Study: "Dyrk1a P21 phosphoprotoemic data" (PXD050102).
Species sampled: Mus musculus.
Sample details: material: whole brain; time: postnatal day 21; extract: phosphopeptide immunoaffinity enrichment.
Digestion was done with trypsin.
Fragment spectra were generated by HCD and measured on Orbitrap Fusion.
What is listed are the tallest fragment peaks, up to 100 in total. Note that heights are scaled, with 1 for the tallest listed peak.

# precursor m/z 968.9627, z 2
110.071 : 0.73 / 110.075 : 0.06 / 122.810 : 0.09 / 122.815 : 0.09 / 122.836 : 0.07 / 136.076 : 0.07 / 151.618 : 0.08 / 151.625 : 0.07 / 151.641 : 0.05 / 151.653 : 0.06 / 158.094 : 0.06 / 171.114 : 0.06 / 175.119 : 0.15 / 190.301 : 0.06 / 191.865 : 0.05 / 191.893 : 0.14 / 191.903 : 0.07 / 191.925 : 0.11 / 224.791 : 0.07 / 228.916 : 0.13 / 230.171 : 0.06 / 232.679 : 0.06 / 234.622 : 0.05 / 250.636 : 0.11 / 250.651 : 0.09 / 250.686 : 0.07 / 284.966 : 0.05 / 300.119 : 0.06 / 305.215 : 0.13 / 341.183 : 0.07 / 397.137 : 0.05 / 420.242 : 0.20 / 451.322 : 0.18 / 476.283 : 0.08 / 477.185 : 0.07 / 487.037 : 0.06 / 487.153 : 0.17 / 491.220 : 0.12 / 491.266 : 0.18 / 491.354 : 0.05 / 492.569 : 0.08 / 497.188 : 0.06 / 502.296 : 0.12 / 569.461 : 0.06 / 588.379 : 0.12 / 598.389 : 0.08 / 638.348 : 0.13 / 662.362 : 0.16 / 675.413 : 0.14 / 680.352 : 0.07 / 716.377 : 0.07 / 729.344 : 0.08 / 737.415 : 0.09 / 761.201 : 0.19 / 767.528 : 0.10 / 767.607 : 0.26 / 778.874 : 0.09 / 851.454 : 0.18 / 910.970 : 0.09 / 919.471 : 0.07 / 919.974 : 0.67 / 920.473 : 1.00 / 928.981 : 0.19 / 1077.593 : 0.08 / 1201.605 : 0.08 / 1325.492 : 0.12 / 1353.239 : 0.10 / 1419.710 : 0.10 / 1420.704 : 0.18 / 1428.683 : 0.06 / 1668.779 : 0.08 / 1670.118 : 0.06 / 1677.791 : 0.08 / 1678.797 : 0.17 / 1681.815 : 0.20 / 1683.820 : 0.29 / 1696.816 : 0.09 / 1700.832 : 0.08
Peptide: (+304.21)-DAFVNS(+79.97)QEWTLSR
Certainty: 0.99
Alternatives: none found
Molecular formula: C76[13C]7H127N20[15N]2O29P
Error: +2.9 ppm
Cleavages seen: 8 of 12
Protein: Arf-GAP with GTPase, ANK repeat and PH domain-containing protein 1 (Agap1, Q8BXK8)
Position in protein: 55-67
Residues the ladder does not order: A2-F3, Q7-E8, T10-S12
Peaks accounted for:
ion	m/z
y1	175.119
y4	476.283
y5	662.362
y7	919.471
b1	420.242
b3	638.348
b4	737.415
b5	851.454
y1-NH3	158.094
y10-H3PO4	1201.605
y12-H3PO4	1419.710
b6-H3PO4	920.473
precursor-H3PO4^2+	919.974
tag ion	305.215